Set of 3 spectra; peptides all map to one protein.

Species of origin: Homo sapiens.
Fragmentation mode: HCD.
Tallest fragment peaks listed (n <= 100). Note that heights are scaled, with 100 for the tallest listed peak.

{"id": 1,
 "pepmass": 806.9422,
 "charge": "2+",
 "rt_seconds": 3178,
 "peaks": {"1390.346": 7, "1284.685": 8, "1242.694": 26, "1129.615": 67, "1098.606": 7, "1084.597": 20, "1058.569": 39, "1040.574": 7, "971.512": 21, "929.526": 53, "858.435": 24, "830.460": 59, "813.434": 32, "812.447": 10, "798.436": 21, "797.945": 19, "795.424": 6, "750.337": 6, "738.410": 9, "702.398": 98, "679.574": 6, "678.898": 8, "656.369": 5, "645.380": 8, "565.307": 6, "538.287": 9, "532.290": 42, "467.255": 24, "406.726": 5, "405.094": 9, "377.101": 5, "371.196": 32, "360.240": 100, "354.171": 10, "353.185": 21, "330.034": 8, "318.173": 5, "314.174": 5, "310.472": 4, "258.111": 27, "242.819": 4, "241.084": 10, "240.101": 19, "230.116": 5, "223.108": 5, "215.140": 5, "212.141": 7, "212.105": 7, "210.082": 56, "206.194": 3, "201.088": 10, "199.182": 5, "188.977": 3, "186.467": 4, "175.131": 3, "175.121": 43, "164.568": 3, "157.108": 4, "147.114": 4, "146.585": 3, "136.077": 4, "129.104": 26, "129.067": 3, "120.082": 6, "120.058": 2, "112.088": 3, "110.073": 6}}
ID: QELLAEVQGLGDGKR (confidence 99%)
Assignments: y1+ at 175.12; y3+ at 360.24; y5+ at 532.29; y6+ at 645.38; y7+ at 702.40; y8+ at 830.46; y9+ at 929.53; y10+ at 1058.57; y11+ at 1129.62; y11++ at 565.31; y12+ at 1242.69; b2+ at 258.11; b3+ at 371.20; y8-H2O+ at 812.45; y8-NH3+ at 813.43; y8-H2O++ at 406.73; b2-H2O+ at 240.10; b2-NH3+ at 241.08; b3-H2O+ at 353.19; b3-NH3+ at 354.17; b4-NH3+ at 467.26; a2+ at 230.12; prec-H2O++ at 797.95; prec-NH3++ at 798.44; int(AE) at 201.09; int(LAE) at 314.17; imm. R-NH3 at 112.09

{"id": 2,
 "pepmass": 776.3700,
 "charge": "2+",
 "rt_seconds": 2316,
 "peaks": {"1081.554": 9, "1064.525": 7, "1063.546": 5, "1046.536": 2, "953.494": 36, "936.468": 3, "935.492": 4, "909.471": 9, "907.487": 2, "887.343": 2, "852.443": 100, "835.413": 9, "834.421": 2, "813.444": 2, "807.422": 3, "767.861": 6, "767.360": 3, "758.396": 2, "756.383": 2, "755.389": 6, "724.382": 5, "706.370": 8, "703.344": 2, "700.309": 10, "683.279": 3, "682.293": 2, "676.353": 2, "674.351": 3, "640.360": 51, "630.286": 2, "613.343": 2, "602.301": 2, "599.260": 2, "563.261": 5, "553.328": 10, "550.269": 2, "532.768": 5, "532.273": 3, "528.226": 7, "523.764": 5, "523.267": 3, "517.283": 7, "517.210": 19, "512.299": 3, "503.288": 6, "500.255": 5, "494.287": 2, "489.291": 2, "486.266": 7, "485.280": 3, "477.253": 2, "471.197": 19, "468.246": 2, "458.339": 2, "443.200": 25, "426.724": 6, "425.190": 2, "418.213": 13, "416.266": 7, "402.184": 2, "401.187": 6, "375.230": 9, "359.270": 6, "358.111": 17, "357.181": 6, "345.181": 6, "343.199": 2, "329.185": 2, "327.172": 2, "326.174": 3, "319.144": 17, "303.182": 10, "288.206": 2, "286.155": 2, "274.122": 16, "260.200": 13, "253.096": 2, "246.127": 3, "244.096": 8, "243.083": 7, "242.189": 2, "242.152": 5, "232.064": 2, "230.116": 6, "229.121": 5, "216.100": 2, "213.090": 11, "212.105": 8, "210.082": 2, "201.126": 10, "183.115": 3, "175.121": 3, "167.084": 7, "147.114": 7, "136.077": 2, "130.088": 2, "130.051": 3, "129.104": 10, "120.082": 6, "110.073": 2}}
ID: (-17.03)-QMDLQTPDSHLRQ (confidence 99%)
Assignments: y2+ at 303.18; y3+ at 416.27; y4+ at 553.33; y5+ at 640.36; y6+ at 755.39; y7+ at 852.44; y7++ at 426.72; y8+ at 953.49; y8++ at 477.25; y9+ at 1081.55; b2+ at 243.08; b3+ at 358.11; b4+ at 471.20; b5+ at 599.26; b6+ at 700.31; b12++ at 703.34; y1-NH3+ at 130.05; y2-NH3+ at 286.16; y7-NH3+ at 835.41; y7-NH3++ at 418.21; y8-NH3+ at 936.47; y8-H2O++ at 468.25; y9-H2O+ at 1063.55; y9-NH3+ at 1064.53; y9-H2O++ at 532.27; y9-NH3++ at 532.77; b6-H2O+ at 682.29; b6-NH3+ at 683.28; a4+ at 443.20; prec-NH3++ at 767.86; int(DL-CO) at 201.13; int(QT-H2O) at 212.11; int(PD) at 213.09; int(DL) at 229.12; int(QT) at 230.12; int(LQ) at 242.15; int(QTP) at 327.17; int(LQT) at 343.20; int(DLQ) at 357.18; int(SHLR) at 494.29; int(PDSHL) at 550.27; int(PDSHLR) at 706.37; imm. H at 110.07

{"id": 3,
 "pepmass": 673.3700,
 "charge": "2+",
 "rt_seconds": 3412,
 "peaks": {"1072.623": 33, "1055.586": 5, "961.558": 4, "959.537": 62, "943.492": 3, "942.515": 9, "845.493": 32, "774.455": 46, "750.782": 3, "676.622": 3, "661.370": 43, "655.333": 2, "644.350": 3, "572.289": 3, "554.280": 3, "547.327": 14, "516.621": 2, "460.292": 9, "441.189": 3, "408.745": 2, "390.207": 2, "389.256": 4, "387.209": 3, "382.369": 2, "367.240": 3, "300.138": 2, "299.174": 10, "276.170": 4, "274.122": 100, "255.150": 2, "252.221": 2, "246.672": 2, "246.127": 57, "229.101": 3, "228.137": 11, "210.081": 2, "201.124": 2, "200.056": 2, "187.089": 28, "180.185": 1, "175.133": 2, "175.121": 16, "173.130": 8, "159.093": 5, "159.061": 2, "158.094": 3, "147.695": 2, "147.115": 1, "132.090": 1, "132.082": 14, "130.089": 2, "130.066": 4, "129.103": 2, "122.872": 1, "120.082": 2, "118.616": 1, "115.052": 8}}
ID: SWINALNSAITR (confidence 99%)
Assignments: y1+ at 175.12; y2+ at 276.17; y3+ at 389.26; y4+ at 460.29; y5+ at 547.33; y6+ at 661.37; y7+ at 774.46; y8+ at 845.49; y9+ at 959.54; y10+ at 1072.62; b2+ at 274.12; b3+ at 387.21; b5+ at 572.29; y1-NH3+ at 158.09; y6-NH3+ at 644.35; y9-NH3+ at 942.52; b5-H2O+ at 554.28; a2+ at 246.13; int(IN) at 228.14; int(INA) at 299.17; imm. W at 159.09

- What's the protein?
  Pleckstrin homology domain-containing family O member 1 (PLEKHO1, Q53GL0).

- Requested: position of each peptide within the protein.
  SWINALNSAITR (122-133), QELLAEVQGLGDGKR (320-334), QMDLQTPDSHLRQ (385-397).

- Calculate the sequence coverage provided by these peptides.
  40 of its 409 residues (10%).